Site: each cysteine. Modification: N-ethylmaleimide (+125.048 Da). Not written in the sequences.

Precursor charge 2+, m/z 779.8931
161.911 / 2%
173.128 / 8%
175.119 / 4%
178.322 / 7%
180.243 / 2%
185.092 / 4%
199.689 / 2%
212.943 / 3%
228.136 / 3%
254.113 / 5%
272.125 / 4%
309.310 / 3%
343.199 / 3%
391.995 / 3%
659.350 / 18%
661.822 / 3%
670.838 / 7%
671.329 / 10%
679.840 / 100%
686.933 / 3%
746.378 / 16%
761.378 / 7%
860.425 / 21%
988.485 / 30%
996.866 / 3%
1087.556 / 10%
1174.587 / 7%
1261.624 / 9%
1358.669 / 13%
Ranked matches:
* SLPSSVQNSPSTAQR (almost certain)
PTMs: none
Theoretical neutral mass: 1557.7747 Da
Error: -2.0 ppm
Cleavages seen: 9 of 14
Measured neutral mass: 1557.772 Da
Fragment assignments:
- a2, 173.128
- y1, 175.119
- internal PS, 185.092
- internal VQ, 228.136
- internal PSS-H2O, 254.113
- internal PSS, 272.125
- y6, 659.350
- y13-H2O++, 670.838
- y13-NH3++, 671.329
- y13++, 679.840
- y7, 746.378
- y8, 860.425
- y9, 988.485
- y10, 1087.556
- y11, 1174.587
- y12, 1261.624
- y13, 1358.669

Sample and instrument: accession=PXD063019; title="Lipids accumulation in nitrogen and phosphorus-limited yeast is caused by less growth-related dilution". Species in the dataset: Yarrowia lipolytica and Rhodotorula toruloides. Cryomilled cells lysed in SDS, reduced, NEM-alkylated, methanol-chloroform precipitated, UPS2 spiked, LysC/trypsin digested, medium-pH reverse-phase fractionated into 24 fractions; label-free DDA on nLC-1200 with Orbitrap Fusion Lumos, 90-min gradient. Sample details: strain: IFO0880; material: cells; method: label-free data-dependent acquisition, Orbitrap Fusion Lumos. Proteins were proteolysed with trypsin. The fragments were produced by HCD.